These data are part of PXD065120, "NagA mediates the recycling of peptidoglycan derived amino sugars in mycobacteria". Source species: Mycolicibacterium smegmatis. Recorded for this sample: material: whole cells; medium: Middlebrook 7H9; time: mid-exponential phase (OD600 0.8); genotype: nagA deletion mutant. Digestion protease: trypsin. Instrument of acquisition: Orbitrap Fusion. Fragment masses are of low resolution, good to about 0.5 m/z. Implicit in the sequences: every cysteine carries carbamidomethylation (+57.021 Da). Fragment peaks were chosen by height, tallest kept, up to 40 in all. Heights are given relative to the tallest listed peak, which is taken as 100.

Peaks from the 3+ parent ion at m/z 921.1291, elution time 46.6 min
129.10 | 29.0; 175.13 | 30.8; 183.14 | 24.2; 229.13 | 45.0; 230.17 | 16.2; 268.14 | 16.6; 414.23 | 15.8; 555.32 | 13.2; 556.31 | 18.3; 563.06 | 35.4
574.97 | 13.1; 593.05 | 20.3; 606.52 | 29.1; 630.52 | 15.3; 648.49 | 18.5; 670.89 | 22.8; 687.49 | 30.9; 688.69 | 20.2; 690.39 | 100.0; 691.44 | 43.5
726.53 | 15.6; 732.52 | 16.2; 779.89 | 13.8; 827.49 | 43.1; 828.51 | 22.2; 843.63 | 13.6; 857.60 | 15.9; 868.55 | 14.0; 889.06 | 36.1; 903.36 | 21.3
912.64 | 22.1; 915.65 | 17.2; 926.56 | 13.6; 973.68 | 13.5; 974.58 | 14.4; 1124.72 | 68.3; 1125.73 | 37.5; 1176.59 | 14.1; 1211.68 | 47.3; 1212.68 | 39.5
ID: VGPILNHDNSEM(+15.99)QVSPTVHPGVYVR
Confidence: high
Theoretical neutral mass: 2760.3653 Da
Error: +0.0 ppm
Share of listed intensity explained: 55%
Bonds covered: 8 of 24
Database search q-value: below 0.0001
Protein: Glyoxalase/bleomycin resistance protein/dioxygenase (MSMEI_0591, I7FWP0)
Protein positions: 125-149
Neutral mass: 2760.365 Da
Order not shown by the fragments: V1-E11, M12-Q13, P16-T17, P20-V24
Assigned peaks:
175.13	y1
690.39	y6
827.49	y7
414.23	y7^2+
926.56	y8
1124.72	y10
563.06	y10^2+
1211.68	y11
606.52	y11^2+
1176.59	b11
726.53	b13^2+
129.10	a2
691.44	y6 iso1
828.51	y7 iso1
1125.73	y10 iso1
1212.68	y11 iso1